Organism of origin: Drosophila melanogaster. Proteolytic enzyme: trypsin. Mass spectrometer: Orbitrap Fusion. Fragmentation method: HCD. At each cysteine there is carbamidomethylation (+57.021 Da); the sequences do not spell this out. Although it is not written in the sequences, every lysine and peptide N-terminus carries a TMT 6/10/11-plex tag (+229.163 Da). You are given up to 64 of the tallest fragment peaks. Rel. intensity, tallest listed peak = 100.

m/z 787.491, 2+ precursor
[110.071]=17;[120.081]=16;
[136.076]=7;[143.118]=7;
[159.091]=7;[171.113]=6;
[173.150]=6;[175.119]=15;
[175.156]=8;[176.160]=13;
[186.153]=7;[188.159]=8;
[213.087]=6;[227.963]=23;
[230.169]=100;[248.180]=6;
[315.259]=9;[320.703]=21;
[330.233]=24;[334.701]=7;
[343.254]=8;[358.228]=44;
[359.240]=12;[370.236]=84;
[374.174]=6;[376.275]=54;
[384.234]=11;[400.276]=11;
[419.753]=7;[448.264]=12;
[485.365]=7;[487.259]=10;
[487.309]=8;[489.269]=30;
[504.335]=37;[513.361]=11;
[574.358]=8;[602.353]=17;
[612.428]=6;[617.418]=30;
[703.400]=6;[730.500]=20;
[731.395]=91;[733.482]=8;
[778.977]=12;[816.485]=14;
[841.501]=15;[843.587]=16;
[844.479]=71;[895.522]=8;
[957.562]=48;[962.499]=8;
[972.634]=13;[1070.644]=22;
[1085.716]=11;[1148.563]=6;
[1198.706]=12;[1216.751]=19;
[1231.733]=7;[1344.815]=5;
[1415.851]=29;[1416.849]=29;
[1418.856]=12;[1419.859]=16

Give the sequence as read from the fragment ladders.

The precursor at m/z 787.491 with charge 2+ has a neutral mass of 1572.967 Da.

y series from the C-terminal end, starting value H2O + H+ (19.018):
y1 376.275: +357.257 = K(+229.16)
y2 504.335: +128.060 = Q
y3 617.418: +113.083 = L/I
y4 730.500: +113.082 = L/I
y5 843.587: +113.087 = L/I
y6 972.634: +129.047 = E
y7 1085.716: +113.082 = L/I
y8 1216.751: +131.035 = M
The gap from the last y ion to the whole peptide (MH+) is 357.22, which corresponds to Q with the terminal +229.16

b series from the N-terminal end, starting value H+ (1.007):
b1 358.228: +357.221 = Q with the terminal +229.16
b2 489.269: +131.041 = M
b3 602.353: +113.084 = L/I
b4 731.395: +129.042 = E
b5 844.479: +113.084 = L/I
b6 957.562: +113.083 = L/I
b7 1070.644: +113.082 = L/I
b8 1198.706: +128.062 = Q
MH+ less water exceeds the last b ion by 357.26, corresponding to K(+229.16)

QMLELLIQK, calculated mass 1572.968 Da, is the peptide that was matched. Caveat: nothing in these steps tells L from I.

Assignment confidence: confident, 99%
Ion assignments:
230.169 whole tag
330.233 a1
358.228 b1
374.174 internal MLE
376.275 y1
487.259 internal MLEL
487.309 y2-NH3
489.269 b2
504.335 y2
574.358 a3
602.353 b3
617.418 y3
703.400 a4
730.500 y4
731.395 b4
778.977 p-NH3(2+)
816.485 a5
843.587 y5
844.479 b5
957.562 b6
972.634 y6
1070.644 b7
1085.716 y7
1198.706 b8
1216.751 y8